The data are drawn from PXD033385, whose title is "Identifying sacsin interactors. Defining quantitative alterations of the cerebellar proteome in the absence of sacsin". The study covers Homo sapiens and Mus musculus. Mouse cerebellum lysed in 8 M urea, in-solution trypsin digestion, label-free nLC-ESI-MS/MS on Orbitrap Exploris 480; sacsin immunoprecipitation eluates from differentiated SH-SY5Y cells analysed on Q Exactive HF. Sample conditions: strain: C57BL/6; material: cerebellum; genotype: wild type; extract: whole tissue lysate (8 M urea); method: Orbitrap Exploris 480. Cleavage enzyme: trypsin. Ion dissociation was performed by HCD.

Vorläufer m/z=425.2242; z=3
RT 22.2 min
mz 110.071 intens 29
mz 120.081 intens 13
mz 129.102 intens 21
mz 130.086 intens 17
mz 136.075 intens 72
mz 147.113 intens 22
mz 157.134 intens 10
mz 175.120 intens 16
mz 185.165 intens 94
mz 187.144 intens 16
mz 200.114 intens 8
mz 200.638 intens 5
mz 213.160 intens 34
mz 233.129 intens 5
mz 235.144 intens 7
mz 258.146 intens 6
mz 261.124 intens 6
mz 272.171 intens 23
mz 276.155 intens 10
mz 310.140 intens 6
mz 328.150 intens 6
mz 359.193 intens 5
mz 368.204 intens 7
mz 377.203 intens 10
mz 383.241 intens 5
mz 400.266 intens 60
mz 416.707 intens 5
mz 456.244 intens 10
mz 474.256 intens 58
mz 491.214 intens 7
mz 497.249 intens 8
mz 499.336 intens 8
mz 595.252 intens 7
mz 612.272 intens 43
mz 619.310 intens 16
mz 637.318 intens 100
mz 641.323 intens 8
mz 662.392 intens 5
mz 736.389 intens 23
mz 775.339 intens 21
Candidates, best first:
* [+43.0058]-RPAEDYVPRK | 0.80
Explained peaks: 147.113 [y1] | 400.266 [y3] | 200.638 [y3²⁺] | 499.336 [y4] | 662.392 [y5] | 200.114 [b1] | 368.204 [b3] | 497.249 [b4] | 612.272 [b5] | 775.339 [b6] | 129.102 [y1-H2O] | 130.086 [y1-NH3] | 383.241 [y3-NH3] | 595.252 [b5-NH3] | 136.075 [imm Y]